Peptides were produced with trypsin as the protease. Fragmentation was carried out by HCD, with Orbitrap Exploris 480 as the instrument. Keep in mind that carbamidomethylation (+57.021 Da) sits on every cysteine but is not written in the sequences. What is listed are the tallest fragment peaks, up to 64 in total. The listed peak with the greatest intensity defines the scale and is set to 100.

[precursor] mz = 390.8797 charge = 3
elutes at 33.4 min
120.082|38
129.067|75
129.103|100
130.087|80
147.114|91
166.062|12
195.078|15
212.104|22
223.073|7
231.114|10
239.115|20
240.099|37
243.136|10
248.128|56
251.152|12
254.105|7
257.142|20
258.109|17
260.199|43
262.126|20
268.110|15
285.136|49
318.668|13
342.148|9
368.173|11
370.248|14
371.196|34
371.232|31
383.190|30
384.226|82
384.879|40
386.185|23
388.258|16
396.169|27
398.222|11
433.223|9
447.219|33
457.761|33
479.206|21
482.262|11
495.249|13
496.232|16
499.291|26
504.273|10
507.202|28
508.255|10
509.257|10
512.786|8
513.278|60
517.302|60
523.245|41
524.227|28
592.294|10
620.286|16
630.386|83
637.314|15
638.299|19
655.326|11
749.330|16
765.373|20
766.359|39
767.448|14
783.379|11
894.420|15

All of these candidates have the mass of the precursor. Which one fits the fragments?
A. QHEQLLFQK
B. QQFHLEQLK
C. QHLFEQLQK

It is B, QQFHLEQLK.

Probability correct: 99%
Ion assignments: 120.08 -> imm. F, 129.10 -> y1-18, 130.09 -> y1-17, 147.11 -> y1, 239.12 -> b2-18, 240.10 -> b2-17, 243.14 -> internal LE, 251.15 -> internal HL, 257.14 -> internal FH-28, 258.11 -> internal EQ, 260.20 -> y2, 262.13 -> b4-18^2, 285.14 -> internal FH, 318.67 -> b5-18^2, 370.25 -> y3-18, 371.20 -> internal LEQ, 371.23 -> y3-17, 383.19 -> b6-18^2, 384.23 -> y6^2, 384.88 -> prec-18^3, 386.19 -> b3-18, 388.26 -> y3, 398.22 -> internal FHL, 447.22 -> b7-18^2, 457.76 -> y7^2, 499.29 -> y4-18, 508.26 -> internal HLEQ, 512.79 -> y8-18^2, 513.28 -> y8-17^2, 517.30 -> y4, 523.25 -> b4-18, 524.23 -> b4-17, 630.39 -> y5, 637.31 -> b5-17, 765.37 -> b6-18, 766.36 -> b6-17, 767.45 -> y6, 783.38 -> b6, 894.42 -> b7-17